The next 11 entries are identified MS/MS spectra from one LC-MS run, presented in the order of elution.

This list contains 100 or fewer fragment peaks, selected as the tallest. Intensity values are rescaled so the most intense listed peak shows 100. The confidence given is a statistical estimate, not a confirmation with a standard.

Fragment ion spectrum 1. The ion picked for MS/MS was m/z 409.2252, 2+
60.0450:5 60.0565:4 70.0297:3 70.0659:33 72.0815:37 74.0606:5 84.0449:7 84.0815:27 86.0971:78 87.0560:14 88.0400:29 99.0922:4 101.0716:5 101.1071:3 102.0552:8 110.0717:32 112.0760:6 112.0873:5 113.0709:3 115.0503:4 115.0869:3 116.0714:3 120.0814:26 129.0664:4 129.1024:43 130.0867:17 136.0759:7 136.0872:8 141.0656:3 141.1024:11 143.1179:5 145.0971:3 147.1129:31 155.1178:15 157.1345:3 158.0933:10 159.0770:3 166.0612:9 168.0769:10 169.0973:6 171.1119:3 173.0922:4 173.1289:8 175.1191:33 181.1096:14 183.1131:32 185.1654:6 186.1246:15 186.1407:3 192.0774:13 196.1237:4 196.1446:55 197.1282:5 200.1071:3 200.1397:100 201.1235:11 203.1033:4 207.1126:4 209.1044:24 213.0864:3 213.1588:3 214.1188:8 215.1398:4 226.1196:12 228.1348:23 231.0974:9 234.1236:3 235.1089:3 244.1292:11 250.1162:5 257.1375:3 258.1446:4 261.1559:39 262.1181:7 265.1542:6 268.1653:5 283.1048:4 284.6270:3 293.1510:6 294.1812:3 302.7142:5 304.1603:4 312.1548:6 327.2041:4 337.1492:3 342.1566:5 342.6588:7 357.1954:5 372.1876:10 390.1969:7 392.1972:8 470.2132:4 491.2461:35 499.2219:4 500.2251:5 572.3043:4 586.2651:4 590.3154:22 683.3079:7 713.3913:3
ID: NLVTENK - 98%
Modifications: none | Backbone bonds with an ion: 5 of 6 | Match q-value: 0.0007 | Precursor neutral mass: 816.436 Da | Residues the ladder does not order: N1-L2
Peak annotations: 200.1397 a2 | 86.0971 imm. L/I | 129.1024 y1-H2O | 261.1559 y2 | 72.0815 imm. V | 491.2461 y4 | 147.1129 y1 | 84.0815 imm. K-NH3 | 228.1348 b2 | 590.3154 y5 | 130.0867 y1-NH3 | 87.0560 a1 | 244.1292 y2-NH3 | 372.1876 y3-H2O | 102.0552 imm. E | 390.1969 y3 | 84.0449 imm. E-H2O | 74.0606 imm. T | 327.2041 b3 | 572.3043 y5-H2O | 101.1071 imm. K

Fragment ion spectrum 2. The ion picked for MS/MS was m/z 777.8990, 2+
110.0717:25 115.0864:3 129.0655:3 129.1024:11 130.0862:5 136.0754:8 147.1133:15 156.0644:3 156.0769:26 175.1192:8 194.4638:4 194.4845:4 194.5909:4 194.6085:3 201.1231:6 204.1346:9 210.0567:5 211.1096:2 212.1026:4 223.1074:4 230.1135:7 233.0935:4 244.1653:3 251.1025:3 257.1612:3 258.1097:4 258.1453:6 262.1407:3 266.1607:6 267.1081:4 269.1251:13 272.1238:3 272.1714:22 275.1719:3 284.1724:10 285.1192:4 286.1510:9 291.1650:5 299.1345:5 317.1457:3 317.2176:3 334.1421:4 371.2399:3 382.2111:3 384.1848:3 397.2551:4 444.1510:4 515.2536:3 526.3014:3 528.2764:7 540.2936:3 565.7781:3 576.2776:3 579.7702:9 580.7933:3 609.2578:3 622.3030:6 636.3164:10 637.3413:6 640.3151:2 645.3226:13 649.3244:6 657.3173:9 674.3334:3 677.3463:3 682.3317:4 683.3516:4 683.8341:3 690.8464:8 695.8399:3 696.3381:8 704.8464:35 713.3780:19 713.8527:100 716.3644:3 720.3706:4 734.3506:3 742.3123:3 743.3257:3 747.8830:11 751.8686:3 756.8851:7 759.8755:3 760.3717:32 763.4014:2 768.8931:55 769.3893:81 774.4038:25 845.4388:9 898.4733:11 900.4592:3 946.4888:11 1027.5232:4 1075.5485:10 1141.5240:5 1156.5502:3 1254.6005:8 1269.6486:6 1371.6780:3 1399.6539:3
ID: ERIEESREELHK - 99%
Modifications: none | Backbone bonds with an ion: 10 of 11 | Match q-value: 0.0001 | Precursor neutral mass: 1553.783 Da | Residues the ladder does not order: S6-R7
Peak annotations: 769.3893 precursor-NH3++ | 768.8931 precursor-H2O++ | 704.8464 b11++ | 110.0717 imm. H | 713.3780 y11++ | 147.1133 y1 | 269.1251 b2-NH3 | 898.4733 y7 | 129.1024 y1-H2O | 636.3164 b10++ | 284.1724 y2 | 579.7702 b9++ | 657.3173 b5 | 286.1510 b2 | 1254.6005 b10-NH3 | 696.3381 b11-NH3++ | 528.2764 b4 | 637.3413 y5-H2O | 1269.6486 y10 | 266.1607 y2-H2O | 130.0862 y1-NH3 | 1141.5240 b9-NH3 | 1027.5232 y8 | 397.2551 y3 | 695.8399 b11-H2O++ | 515.2536 b8++ | 900.4592 b7 | 1156.5502 y9 | 526.3014 y4 | 371.2399 a3 | 382.2111 b3-NH3

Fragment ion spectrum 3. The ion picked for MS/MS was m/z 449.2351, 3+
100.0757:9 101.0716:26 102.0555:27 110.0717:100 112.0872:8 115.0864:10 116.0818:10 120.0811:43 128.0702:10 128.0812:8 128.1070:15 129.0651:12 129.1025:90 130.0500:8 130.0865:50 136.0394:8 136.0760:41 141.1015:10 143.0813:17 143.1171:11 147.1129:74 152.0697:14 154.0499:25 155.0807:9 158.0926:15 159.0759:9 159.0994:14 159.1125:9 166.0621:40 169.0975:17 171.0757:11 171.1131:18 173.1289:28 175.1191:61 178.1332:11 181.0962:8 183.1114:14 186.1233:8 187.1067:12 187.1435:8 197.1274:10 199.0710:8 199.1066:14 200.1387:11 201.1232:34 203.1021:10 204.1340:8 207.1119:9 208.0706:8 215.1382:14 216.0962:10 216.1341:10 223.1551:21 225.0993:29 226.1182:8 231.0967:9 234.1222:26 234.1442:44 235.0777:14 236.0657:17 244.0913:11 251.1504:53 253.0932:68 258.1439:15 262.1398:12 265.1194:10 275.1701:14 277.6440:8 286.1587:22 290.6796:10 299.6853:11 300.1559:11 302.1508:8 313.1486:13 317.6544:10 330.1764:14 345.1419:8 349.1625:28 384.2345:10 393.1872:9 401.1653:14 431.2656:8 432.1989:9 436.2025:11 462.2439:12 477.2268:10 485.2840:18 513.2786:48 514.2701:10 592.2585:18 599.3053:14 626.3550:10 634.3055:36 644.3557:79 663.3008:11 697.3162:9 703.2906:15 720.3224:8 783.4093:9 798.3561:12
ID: LHPNHLPTSDSK - 99%
Modifications: none | Backbone bonds with an ion: 7 of 11 | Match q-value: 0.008 | Precursor neutral mass: 1344.683 Da | Residues the ladder does not order: L1-H2, P3-N4, P7-T8, S9-D10
Peak annotations: 110.0717 imm. H | 129.1025 y1-H2O | 147.1129 y1 | 251.1504 b2 | 130.0865 y1-NH3 | 234.1442 y2 | 634.3055 y6 | 349.1625 int(HPN) | 223.1551 a2 | 401.1653 int(PTSD) | 599.3053 b5 | 462.2439 b4 | 300.1559 b5++ | 436.2025 y4 | 317.6544 y6++ | 216.1341 y2-H2O

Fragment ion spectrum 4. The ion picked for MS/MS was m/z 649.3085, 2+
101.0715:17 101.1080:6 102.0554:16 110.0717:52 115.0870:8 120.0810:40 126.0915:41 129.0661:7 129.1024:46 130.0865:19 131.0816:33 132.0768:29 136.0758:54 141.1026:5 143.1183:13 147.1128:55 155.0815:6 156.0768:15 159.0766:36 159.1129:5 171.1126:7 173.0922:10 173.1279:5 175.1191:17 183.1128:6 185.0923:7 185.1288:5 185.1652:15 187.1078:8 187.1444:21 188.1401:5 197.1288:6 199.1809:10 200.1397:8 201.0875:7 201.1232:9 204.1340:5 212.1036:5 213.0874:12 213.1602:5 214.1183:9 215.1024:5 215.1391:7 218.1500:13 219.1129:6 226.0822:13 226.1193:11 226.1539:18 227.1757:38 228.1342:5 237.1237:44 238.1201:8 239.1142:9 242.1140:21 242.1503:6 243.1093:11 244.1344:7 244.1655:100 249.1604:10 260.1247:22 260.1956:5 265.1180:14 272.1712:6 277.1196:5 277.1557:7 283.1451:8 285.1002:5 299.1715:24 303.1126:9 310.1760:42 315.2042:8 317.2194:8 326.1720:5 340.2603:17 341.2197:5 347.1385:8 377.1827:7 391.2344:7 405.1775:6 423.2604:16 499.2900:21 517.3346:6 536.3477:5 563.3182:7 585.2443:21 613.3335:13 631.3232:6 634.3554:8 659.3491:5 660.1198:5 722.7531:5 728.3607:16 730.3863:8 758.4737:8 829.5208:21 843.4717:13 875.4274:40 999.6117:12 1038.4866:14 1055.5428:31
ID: SATYFDNPSAPK - 99%
Modifications: none | Backbone bonds with an ion: 9 of 11 | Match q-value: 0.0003 | Precursor neutral mass: 1296.602 Da | Residues the ladder does not order: S1-A2, P8-S9
Peak annotations: 244.1655 y2 | 147.1128 y1 | 136.0758 imm. Y | 129.1024 y1-H2O | 120.0810 imm. F | 875.4274 y8 | 159.0766 b2 | 131.0816 a2 | 260.1247 b3 | 242.1140 b3-H2O | 499.2900 y5 | 130.0865 y1-NH3 | 226.1539 y2-H2O | 728.3607 y7 | 1038.4866 y9 | 613.3335 y6 | 315.2042 y3 | 405.1775 b4-H2O | 101.1080 imm. K

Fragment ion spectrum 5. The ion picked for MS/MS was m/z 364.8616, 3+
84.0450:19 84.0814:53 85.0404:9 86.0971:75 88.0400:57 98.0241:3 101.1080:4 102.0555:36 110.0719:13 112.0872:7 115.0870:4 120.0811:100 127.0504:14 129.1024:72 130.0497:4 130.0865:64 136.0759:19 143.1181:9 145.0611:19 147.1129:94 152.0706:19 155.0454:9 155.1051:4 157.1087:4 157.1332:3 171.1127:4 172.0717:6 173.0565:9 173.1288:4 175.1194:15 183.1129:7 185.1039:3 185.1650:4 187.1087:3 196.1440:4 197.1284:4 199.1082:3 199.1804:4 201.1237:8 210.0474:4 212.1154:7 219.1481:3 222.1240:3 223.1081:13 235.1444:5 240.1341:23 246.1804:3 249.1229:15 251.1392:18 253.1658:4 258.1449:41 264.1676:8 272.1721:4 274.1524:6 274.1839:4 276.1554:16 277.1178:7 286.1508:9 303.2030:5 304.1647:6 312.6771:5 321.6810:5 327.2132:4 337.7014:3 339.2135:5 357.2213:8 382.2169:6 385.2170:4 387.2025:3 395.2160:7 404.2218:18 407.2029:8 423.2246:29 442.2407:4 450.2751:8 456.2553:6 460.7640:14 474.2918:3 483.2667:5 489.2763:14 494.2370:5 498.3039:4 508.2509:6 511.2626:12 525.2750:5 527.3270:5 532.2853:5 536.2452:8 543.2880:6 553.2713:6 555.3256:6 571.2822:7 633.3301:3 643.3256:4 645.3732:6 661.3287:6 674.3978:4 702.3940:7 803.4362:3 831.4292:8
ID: DGIREVFEK - 99%
Modifications: none | Backbone bonds with an ion: 8 of 8 | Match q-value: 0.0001 | Precursor neutral mass: 1091.563 Da | Residues the ladder does not order: none
Peak annotations: 120.0811 imm. F | 147.1129 y1 | 86.0971 imm. L/I | 129.1024 y1-H2O | 130.0865 y1-NH3 | 88.0400 a1 | 84.0814 imm. K-NH3 | 258.1449 a3 | 102.0555 imm. E | 423.2246 y3 | 84.0450 imm. E-H2O | 145.0611 a2 | 404.2218 y6++ | 276.1554 y2 | 249.1229 int(FE-CO) | 460.7640 y7++ | 489.2763 y8++ | 173.0565 b2 | 155.0454 b2-H2O | 143.1181 int(GI-CO) | 286.1508 int(RE) | 112.0872 imm. R-NH3 | 395.2160 y6-H2O++ | 212.1154 y3++ | 571.2822 b5 | 277.1178 int(FE) | 456.2553 int(GIRE) | 553.2713 b5-H2O | 543.2880 a5 | 532.2853 int(REVF) | 498.3039 int(IREV) | 327.2132 int(GIR) | 385.2170 int(REV) | 442.2407 b4 | 171.1127 int(GI) | 101.1080 imm. K | 633.3301 y5-H2O

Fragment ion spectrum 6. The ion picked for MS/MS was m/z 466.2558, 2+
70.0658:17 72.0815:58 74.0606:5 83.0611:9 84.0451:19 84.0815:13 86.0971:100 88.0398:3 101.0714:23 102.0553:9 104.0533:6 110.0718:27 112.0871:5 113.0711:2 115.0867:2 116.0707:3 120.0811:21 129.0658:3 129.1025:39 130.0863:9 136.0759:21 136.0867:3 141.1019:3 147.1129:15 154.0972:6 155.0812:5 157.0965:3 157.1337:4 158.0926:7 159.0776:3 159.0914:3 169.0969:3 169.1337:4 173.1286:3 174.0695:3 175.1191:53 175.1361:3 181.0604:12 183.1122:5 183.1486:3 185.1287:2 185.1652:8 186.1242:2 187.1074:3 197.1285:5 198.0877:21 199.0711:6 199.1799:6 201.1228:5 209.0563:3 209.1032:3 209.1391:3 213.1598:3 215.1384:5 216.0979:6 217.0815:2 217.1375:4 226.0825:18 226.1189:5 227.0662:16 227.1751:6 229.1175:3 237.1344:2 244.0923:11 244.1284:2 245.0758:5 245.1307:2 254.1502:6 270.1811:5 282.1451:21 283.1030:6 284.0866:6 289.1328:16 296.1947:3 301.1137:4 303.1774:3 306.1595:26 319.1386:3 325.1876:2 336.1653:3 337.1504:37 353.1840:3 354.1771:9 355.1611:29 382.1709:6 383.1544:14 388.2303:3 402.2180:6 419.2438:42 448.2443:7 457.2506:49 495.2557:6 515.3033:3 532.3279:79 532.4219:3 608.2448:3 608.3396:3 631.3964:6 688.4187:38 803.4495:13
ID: QDGVLLMR - 99%
Modifications: none | Backbone bonds with an ion: 7 of 7 | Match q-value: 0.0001 | Precursor neutral mass: 930.497 Da | Residues the ladder does not order: none
Peak annotations: 86.0971 imm. L/I | 532.3279 y4 | 72.0815 imm. V | 175.1191 y1 | 457.2506 precursor-H2O++ | 419.2438 y3 | 129.1025 int(GV-CO) | 688.4187 y6 | 306.1595 y2 | 101.0714 a1 | 84.0451 imm. Q-NH3 | 226.0825 b2-H2O | 289.1328 y2-NH3 | 227.0662 b2-NH3 | 383.1544 b4-NH3 | 803.4495 y7 | 244.0923 b2 | 185.1652 int(VL-CO) | 158.0926 y1-NH3 | 104.0533 imm. M | 631.3964 y5 | 382.1709 b4-H2O | 227.1751 int(LL) | 283.1030 b3-H2O | 284.0866 b3-NH3 | 216.0979 a2 | 495.2557 b5-H2O | 199.1799 int(LL-CO) | 270.1811 int(GVL) | 112.0871 imm. R-NH3 | 217.1375 int(LM-CO) | 301.1137 b3 | 213.1598 int(VL) | 88.0398 imm. D | 515.3033 y4-NH3 | 608.3396 b6-H2O | 157.0965 int(GV) | 245.1307 int(LM)

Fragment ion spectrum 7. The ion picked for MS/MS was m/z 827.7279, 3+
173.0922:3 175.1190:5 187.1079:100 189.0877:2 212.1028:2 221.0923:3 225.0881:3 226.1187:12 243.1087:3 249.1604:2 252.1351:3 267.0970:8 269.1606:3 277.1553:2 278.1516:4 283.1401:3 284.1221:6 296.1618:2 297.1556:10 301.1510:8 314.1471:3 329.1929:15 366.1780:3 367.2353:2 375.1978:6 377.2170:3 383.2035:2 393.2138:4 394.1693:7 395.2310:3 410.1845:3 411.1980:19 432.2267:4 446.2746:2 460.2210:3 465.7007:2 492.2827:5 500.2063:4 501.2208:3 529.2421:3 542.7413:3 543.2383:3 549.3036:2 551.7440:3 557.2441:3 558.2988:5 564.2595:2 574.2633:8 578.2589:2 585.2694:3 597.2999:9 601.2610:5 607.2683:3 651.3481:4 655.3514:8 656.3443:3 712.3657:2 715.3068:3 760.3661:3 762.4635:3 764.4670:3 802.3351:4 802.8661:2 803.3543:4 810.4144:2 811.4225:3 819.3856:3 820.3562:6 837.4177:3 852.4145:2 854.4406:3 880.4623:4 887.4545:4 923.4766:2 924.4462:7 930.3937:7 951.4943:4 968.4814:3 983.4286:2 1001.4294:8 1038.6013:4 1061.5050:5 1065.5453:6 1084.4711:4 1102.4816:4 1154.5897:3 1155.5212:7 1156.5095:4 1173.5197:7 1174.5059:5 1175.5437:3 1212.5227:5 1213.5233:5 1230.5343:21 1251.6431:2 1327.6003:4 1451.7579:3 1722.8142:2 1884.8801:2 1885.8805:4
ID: TSSSHTSNQATAGPPPTVYPAGANPA - 99%
Modifications: none | Backbone bonds with an ion: 14 of 25 | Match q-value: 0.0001 | Precursor neutral mass: 2480.162 Da | Residues the ladder does not order: T1-S2, S3-H5, S7-N8, P15-V18, P20-A23, P25-A26
Peak annotations: 187.1079 y2 | 1230.5343 b13 | 411.1980 int(PAGAN) | 226.1187 int(AGP) | 297.1556 int(PAGA) | 597.2999 y7 | 1001.4294 b10 | 301.1510 y3 | 655.3514 int(PPPTVY) | 930.3937 b9 | 1173.5197 b12 | 284.1221 y3-NH3 | 1213.5233 b13-NH3 | 601.2610 b6 | 492.2827 int(PPPTV) | 1212.5227 b13-H2O | 1327.6003 b14 | 1084.4711 b11-H2O | 278.1516 int(PPT-H2O) | 802.3351 b8 | 500.2063 b5 | 1885.8805 b19 M+1 | 1102.4816 b11 | 393.2138 int(PPPT) | 1154.5897 y12 | 501.2208 b10++ | 243.1087 int(NQ) | 283.1401 y3-H2O | 543.2383 b11-H2O++ M+1 | 252.1351 int(GPP) | 395.2310 int(PPTV) | 542.7413 b11-H2O++ | 551.7440 b11++ | 760.3661 y8 | 314.1471 int(NQA) | 173.0922 int(AT) | 1884.8801 b19 | 296.1618 int(PPT) | 1251.6431 y13 | 983.4286 b10-H2O | 189.0877 b2 | 852.4145 b18-H2O++ | 802.8661 b17-H2O++ | 578.2589 b12-H2O++ | 465.7007 b9++ | 212.1028 int(NP)

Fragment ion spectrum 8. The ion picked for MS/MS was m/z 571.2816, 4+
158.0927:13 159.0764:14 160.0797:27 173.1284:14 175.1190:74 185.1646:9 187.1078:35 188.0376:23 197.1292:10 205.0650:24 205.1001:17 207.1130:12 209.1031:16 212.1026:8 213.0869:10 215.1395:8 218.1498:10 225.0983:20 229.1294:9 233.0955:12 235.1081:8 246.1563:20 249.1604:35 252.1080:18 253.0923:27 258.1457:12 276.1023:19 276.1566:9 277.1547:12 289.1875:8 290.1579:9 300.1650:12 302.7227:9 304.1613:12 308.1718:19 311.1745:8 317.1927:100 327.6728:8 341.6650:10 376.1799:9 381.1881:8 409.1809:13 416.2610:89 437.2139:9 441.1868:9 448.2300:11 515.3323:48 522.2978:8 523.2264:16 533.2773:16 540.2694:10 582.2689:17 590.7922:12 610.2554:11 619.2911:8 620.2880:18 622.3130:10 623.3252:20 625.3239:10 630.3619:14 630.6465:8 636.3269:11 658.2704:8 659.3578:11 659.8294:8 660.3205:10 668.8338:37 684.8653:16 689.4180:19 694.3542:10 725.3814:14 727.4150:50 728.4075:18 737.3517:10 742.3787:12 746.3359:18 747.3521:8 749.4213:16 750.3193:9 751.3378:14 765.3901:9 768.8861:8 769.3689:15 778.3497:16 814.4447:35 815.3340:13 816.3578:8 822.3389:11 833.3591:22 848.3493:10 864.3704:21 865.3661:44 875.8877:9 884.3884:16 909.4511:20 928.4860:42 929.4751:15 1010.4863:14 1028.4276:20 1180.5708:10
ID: GM[+15.9949]AVHSFSIGVDHNSPDVVAAR - 99%
Modifications: oxidation on M2 | Backbone bonds with an ion: 16 of 21 | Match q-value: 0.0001 | Precursor neutral mass: 2281.097 Da | Residues the ladder does not order: G1-M2, V4-F7, G10-V11
Peak annotations: 317.1927 y3 | 416.2610 y4 | 175.1190 y1 | 727.4150 y7 | 515.3323 y5 | 928.4860 y9 | 668.8338 y13++ | 814.4447 y8 | 253.0923 int(DH) | 205.0650 b2 | 833.3591 b8 | 225.0983 int(HS) | 246.1563 y2 | 276.1023 b3 | 308.1718 int(AVH) | 252.1080 int(HN) | 746.3359 b7 | 582.2689 y11-NH3++ | 533.2773 y10++ | 884.3884 b17++ | 778.3497 b15++ | 769.3689 b8-CH4SO | 725.3814 y14++ | 630.3619 y6 | 158.0927 y1-NH3 | 409.1809 int(GVDH) | 590.7922 y11++ | 258.1457 int(SIG) | 207.1130 int(SF-CO) | 300.1650 y3-NH3 | 448.2300 b5-CH4SO | 1180.5708 y11 | 213.0869 int(PD) | 660.3205 y13-NH3++ | 229.1294 y2-NH3 | 875.8877 b17-NH3++ | 659.8294 y13-H2O++ | 235.1081 int(SF) | 212.1026 b3-CH4SO | 311.1745 b4-CH4SO | 768.8861 y15++

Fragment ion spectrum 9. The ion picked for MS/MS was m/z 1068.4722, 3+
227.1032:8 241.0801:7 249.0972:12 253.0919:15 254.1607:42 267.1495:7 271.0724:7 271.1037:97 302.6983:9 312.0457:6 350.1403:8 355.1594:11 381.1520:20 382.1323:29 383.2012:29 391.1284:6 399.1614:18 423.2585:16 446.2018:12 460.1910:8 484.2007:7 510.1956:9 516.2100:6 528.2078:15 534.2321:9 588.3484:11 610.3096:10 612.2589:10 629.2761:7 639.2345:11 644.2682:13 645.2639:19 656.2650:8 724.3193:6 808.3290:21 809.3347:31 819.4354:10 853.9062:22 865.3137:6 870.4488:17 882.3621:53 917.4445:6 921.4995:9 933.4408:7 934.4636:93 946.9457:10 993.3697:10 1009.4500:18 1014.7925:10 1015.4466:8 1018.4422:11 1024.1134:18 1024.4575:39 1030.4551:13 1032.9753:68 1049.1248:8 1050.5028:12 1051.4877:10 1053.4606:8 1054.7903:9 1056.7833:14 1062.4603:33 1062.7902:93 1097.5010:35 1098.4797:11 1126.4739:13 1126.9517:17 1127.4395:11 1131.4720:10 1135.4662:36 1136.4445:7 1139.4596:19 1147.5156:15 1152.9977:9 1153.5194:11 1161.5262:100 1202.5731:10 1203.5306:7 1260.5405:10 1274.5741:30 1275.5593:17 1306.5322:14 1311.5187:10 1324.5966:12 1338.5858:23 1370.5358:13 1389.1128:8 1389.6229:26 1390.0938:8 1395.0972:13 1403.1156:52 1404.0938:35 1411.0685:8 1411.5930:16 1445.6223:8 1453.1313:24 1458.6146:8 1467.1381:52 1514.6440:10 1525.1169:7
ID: RPEPLPEDERPGGFEWGDEQPEQEQHD - 99%
Modifications: none | Backbone bonds with an ion: 14 of 26 | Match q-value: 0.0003 | Precursor neutral mass: 3202.395 Da | Residues the ladder does not order: R1-P2, P4-E7, E9-R10, P11-E15, G17-D18, P21-E22, H26-D27
Peak annotations: 1161.5262 b20++ | 271.1037 y2 | 934.4636 b8 | 1062.7902 precursor-NH3+++ | 1032.9753 b18++ | 882.3621 y7 | 1403.1156 b24++ | 1467.1381 b25++ | 254.1607 b2 | 1024.4575 b18-NH3++ | 1135.4662 y19++ | 1097.5010 b19++ | 1062.4603 precursor-H2O+++ | 1274.5741 b22++ | 382.1323 y3-NH3 | 383.2012 b3 | 1338.5858 b23++ | 853.9062 b15++ | 381.1520 y3-H2O | 1139.4596 y9 | 399.1614 y3 | 1126.9517 y19-NH3++ | 253.0919 y2-H2O | 528.2078 y4 | 1126.4739 y19-H2O++ | 355.1594 int(EQP) | 639.2345 y5-NH3 | 612.2589 int(PEQEQ) | 1202.5731 b10-NH3 | 610.3096 b10++ | 946.9457 b16++ | 1311.5187 y11 | 819.4354 b7 | 510.1956 y4-H2O | 1152.9977 b20-NH3++ | 656.2650 y5 | 227.1032 int(PE) | 1458.6146 b25-NH3++ | 484.2007 int(EQPE) | 917.4445 b8-NH3

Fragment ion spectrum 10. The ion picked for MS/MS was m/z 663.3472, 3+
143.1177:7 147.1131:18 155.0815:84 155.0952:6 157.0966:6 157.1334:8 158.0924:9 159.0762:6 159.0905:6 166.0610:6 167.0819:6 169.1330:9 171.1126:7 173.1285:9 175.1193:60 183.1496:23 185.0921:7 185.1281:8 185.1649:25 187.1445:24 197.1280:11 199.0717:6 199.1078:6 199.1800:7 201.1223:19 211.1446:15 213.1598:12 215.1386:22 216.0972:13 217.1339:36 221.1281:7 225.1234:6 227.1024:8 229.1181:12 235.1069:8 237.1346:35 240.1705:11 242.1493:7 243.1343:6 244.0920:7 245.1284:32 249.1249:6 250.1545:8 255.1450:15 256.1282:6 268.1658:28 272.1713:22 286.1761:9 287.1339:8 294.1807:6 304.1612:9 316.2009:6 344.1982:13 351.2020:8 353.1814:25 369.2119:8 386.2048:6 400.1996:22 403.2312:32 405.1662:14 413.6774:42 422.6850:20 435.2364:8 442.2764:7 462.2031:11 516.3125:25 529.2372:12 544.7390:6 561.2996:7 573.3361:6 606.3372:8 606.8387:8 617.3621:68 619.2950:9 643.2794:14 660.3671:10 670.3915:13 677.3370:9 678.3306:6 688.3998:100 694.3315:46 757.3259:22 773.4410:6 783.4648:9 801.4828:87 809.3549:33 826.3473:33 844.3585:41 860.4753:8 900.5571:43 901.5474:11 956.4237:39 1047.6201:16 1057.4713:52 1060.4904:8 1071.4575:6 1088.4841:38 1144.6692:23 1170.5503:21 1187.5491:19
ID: VHYENNSPFVIATIVER - 99%
Modifications: none | Backbone bonds with an ion: 15 of 16 | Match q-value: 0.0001 | Precursor neutral mass: 1987.020 Da | Residues the ladder does not order: V1-H2
Peak annotations: 688.3998 y6 | 801.4828 y7 | 617.3621 y5 | 175.1193 y1 | 900.5571 y8 | 413.6774 b7-H2O++ | 844.3585 b7 | 1088.4841 b9 | 217.1339 int(PF-CO) | 237.1346 b2 | 826.3473 b7-H2O | 245.1284 int(PF) | 403.2312 y3 | 268.1658 int(IAT-H2O) | 185.1649 int(VI-CO) | 516.3125 y4 | 187.1445 int(TI-CO) | 1144.6692 y10 | 757.3259 b6 | 400.1996 b3 | 215.1386 int(TI) | 422.6850 b7++ | 1187.5491 b10 | 201.1223 int(VE-CO) | 1047.6201 y9 | 643.2794 b5 | 670.3915 y6-H2O | 216.0972 int(EN-CO) | 344.1982 int(PFV) | 529.2372 b4 | 229.1181 int(VE) | 213.1598 int(VI) | 462.2031 b8-H2O++ | 197.1280 int(TI-H2O) | 304.1612 y2 | 286.1761 int(IAT) | 677.3370 b12-H2O++ | 158.0924 y1-NH3 | 783.4648 y7-H2O | 185.1281 int(IA) | 287.1339 y2-NH3 | 157.1334 int(IA-CO) | 1060.4904 a9 | 244.0920 int(EN) | 185.0921 int(SP) | 386.2048 y3-NH3 | 157.0966 int(SP-CO) | 1071.4575 b9-NH3 | 544.7390 b9++ | 167.0819 int(SP-H2O)

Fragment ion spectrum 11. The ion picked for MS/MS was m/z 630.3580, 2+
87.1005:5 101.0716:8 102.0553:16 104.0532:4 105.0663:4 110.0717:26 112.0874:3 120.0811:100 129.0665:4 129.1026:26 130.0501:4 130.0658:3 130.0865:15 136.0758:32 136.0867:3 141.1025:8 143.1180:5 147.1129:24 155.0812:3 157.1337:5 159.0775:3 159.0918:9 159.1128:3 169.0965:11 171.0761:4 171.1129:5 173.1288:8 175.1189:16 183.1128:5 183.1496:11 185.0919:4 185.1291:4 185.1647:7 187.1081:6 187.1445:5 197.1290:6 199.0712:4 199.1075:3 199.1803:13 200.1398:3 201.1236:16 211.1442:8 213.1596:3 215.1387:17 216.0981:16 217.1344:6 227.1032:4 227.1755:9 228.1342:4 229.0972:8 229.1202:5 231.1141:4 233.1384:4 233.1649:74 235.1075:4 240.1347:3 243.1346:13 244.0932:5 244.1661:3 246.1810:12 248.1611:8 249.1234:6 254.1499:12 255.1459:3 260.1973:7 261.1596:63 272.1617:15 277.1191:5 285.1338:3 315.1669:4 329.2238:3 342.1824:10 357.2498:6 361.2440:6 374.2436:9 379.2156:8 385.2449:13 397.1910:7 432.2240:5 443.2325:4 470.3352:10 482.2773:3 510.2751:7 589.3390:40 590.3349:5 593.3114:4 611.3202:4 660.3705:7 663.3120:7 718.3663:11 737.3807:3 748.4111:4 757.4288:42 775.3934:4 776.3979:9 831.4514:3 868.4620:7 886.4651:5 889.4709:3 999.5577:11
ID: FLLEPAPMLTK - 99%
Modifications: none | Backbone bonds with an ion: 8 of 10 | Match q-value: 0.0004 | Precursor neutral mass: 1258.701 Da | Residues the ladder does not order: F1-L2, P7-M8
Peak annotations: 120.0811 imm. F | 233.1649 a2 | 261.1596 b2 | 757.4288 y7 | 589.3390 y5 | 129.1026 y1-H2O | 147.1129 y1 | 215.1387 int(LT) | 102.0553 imm. E | 130.0865 y1-NH3 | 243.1346 int(LE) | 199.1803 int(LL-CO) | 999.5577 y9 | 169.0965 int(PA) | 342.1824 int(PML) | 374.2436 b3 | 227.1755 int(LL) | 141.1025 int(PA-CO) | 379.2156 y7++ | 248.1611 y2 | 868.4620 y8-H2O | 510.2751 int(PAPML) | 397.1910 int(PAPM) | 660.3705 y6 | 361.2440 y3 | 197.1290 int(LT-H2O) | 187.1445 int(LT-CO) | 886.4651 y8 | 443.2325 int(PMLT) | 227.1032 int(EP) | 104.0532 imm. M | 611.3202 int(PAPMLT) | 199.1075 int(EP-CO)

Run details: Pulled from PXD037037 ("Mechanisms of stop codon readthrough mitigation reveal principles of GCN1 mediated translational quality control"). The study's record names Caenorhabditis elegans and Homo sapiens. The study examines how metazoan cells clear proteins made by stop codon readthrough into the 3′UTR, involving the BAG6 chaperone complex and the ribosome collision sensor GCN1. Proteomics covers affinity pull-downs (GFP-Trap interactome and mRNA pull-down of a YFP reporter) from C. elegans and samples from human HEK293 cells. Digestion of the proteins employed trypsin. Setup: Q Exactive HF, HCD.